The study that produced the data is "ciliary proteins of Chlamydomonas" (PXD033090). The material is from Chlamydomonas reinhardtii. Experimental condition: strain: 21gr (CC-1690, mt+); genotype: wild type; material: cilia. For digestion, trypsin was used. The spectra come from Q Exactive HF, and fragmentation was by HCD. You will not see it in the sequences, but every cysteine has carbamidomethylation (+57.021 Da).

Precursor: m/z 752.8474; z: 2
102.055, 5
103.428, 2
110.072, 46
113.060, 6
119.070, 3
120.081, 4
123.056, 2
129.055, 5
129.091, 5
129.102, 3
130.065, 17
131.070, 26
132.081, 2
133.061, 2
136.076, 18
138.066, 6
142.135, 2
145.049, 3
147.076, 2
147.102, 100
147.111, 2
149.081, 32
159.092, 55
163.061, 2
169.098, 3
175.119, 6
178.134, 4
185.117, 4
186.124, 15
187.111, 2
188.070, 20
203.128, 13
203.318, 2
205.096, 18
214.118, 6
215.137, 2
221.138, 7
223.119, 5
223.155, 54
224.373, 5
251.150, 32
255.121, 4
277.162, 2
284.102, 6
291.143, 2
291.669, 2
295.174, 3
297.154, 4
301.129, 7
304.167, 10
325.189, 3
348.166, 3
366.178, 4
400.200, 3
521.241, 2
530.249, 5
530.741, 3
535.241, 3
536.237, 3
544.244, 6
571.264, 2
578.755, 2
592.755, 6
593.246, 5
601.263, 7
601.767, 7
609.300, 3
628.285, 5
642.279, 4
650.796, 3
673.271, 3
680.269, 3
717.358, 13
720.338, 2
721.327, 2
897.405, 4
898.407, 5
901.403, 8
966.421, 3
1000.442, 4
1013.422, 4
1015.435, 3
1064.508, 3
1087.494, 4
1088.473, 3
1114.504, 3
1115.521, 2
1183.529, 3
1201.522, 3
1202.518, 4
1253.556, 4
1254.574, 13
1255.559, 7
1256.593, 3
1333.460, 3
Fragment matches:
- y1, 205.096
- y2, 304.167
- b2, 251.150
- b3, 366.178
- b5, 609.300
- b7, 901.403
- b8, 1087.494
- b8++, 544.244
- b9, 1201.522
- b9++, 601.263
- b10++, 650.796
- y3-H2O, 400.200
- b3-H2O, 348.166
- b8-H2O++, 535.241
- b9-H2O, 1183.529
- b9-NH3++, 592.755
- b10-NH3++, 642.279
- a2, 223.155
- internal KDYE, 536.237
- imm(E), 102.055
- imm(H), 110.072
- imm(Y), 136.076
- imm(W), 159.092
- b9++ isotope, 601.767
- b9 isotope, 1202.518
Assignment: HIDKDYEWNVW
ID confidence: near certain, 99%
Modifications: none
Elemental formula: C71H93N17O20
Cleavages seen: 7 of 10
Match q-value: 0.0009
Species: Chlamydomonas reinhardtii
Observed mass: 1503.680 Da
Termini: one end was not made by the enzyme
Order not shown by the fragments: H1-I2, K4-D5, Y6-E7